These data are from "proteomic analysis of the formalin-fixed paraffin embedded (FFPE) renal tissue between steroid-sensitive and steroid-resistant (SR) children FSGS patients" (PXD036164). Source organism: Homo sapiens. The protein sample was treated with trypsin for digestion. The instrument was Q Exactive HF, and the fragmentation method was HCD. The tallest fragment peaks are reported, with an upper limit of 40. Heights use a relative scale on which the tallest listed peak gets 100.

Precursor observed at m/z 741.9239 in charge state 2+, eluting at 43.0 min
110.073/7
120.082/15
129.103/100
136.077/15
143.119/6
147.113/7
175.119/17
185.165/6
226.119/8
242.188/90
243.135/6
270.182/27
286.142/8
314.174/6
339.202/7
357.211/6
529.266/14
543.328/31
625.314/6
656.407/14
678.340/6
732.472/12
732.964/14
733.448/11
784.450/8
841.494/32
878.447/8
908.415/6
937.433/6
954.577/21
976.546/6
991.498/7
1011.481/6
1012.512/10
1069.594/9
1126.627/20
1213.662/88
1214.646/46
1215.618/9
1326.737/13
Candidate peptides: {"[Carbamidomethyl]-VLSGDLGQLPTGIR": "80%"}
Precursor neutral mass: 1481.833 Da
What each peak is:
  175.119 y1
  543.328 y5
  656.407 y6
  841.494 y8
  954.577 y9
  1069.594 y10
  1126.627 y11
  1213.662 y12
  1326.737 y13
  270.182 b2
  357.211 b3
  529.266 b5
  339.202 b3-H2O
  129.103 a1
  242.188 a2
  286.142 internal GDL